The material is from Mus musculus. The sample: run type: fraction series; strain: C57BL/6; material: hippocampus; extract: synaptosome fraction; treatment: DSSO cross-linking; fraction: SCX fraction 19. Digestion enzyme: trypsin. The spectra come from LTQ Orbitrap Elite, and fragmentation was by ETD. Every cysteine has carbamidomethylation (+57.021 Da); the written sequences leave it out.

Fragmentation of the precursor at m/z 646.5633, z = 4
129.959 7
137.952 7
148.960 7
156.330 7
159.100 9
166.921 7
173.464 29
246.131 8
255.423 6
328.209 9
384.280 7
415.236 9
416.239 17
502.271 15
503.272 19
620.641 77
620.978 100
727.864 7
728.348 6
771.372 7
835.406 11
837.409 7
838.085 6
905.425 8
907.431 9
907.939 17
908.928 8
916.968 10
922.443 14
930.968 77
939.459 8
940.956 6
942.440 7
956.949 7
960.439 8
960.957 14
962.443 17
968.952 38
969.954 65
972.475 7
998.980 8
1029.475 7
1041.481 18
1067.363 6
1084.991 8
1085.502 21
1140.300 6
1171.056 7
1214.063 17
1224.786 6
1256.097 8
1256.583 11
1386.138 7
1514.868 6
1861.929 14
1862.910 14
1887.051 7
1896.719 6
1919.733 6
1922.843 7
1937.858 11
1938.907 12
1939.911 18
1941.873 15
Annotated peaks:
159.100	z1 +R
246.131	z2 +S
416.239	z4 +LG
503.272	z5 +S
771.372	z9
972.475	z12 +GSG
1029.475	z13 +G
1938.907	z23
969.954	z23^2+
1085.502	z26^2+ +SSG
837.409	z29^3+ +RPS
328.209	c3 +GRP
415.236	c4 +S
502.271	c5 +S
727.864	c16^2+
835.406	c19^2+ +TGG
907.431	c21^2+ +SG
1041.481	c25^2+
1084.991	c26^2+ +S
1939.911	z23+H
907.939	c21^2+ M+1
First choice: GRPSSSGTPRDGPAGGTGGSGGPGGSLGSR
Estimated confidence: 0.90
Modifications: none | Elemental formula: C101H167N39O41 | Error: +2.3 ppm | Cleavages seen: 14 of 29 | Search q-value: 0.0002 | Organism: Mus musculus | Precursor neutral mass: 2582.224 Da